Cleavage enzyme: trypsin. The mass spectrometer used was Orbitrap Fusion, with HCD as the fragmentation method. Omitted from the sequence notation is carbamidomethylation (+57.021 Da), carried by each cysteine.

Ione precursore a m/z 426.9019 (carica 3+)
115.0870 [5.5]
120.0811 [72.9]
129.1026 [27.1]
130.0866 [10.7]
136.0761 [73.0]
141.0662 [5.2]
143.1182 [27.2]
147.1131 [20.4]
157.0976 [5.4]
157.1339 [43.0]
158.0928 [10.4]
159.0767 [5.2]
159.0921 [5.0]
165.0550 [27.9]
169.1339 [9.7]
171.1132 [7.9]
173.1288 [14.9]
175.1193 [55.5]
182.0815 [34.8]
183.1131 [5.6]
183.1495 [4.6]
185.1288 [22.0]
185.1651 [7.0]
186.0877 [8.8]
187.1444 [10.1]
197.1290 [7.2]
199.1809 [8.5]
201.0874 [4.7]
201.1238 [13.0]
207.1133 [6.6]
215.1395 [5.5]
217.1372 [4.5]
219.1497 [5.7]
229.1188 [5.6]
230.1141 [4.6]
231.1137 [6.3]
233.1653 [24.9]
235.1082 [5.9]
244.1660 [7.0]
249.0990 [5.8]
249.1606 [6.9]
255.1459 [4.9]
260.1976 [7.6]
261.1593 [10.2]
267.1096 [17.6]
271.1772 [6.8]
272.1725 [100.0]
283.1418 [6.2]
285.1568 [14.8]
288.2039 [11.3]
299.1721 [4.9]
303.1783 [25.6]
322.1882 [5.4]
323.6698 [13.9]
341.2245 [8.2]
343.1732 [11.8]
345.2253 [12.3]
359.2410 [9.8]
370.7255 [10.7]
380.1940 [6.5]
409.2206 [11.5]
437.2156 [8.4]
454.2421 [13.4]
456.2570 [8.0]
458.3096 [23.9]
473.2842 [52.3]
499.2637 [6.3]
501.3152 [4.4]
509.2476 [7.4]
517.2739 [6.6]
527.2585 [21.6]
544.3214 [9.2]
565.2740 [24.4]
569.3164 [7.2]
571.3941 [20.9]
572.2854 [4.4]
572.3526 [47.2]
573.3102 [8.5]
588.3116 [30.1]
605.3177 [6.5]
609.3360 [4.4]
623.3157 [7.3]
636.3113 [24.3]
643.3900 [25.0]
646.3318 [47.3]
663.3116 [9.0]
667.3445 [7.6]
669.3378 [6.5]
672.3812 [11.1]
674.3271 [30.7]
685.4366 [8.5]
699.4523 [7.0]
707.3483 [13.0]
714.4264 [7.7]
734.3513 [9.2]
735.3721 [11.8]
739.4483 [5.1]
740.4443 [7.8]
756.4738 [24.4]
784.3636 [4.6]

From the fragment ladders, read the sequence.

Taking the precursor at m/z 426.9019 with its charge of 3+, we get a neutral mass of 1277.684 Da.

y ladder, starting at 19.018 for water plus a proton, read from the C-terminus:
y1 175.1193: +156.1015 = R
y2 288.2039: +113.0846 = L/I
y3 359.2410: +71.0371 = A
y4 473.2842: +114.0432 = N
y5 572.3526: +99.0684 = V
y6 643.3900: +71.0374 = A
y7 714.4264: +71.0364 = A
Remainder from the last y ion to MH+: 564.26 = an unresolved gap

Starting from a proton (1.007), the b series reads from the N-terminus:
b2 267.1096: +266.1023 = tentatively E + H, order unknown
b3 380.1940: +113.0844 = L/I
b4 437.2156: +57.0216 = G
b5 565.2740: +128.0584 = Q
b6 636.3113: +71.0373 = A
b7 707.3483: +71.0370 = A

These singly charged ions give only part of the sequence: <266.1023>LGQAAVNALR. Any L could be I.

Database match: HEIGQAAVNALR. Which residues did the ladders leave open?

- HE: calculated 266.102, observed 266.1023
Calculated mass 1277.684 Da; observed 1277.684 Da.

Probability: 0.99
Fragment ions: 175.1193 (y1), 288.2039 (y2), 359.2410 (y3), 473.2842 (y4), 572.3526 (y5), 643.3900 (y6), 714.4264 (y7), 267.1096 (b2), 380.1940 (b3), 437.2156 (b4), 565.2740 (b5), 283.1418 (b5++), 636.3113 (b6), 707.3483 (b7), 158.0928 (y1-NH3), 271.1772 (y2-NH3), 456.2570 (y4-NH3), 249.0990 (b2-H2O), 409.2206 (a4), 285.1568 (int(AVN)), 299.1721 (int(IGQ))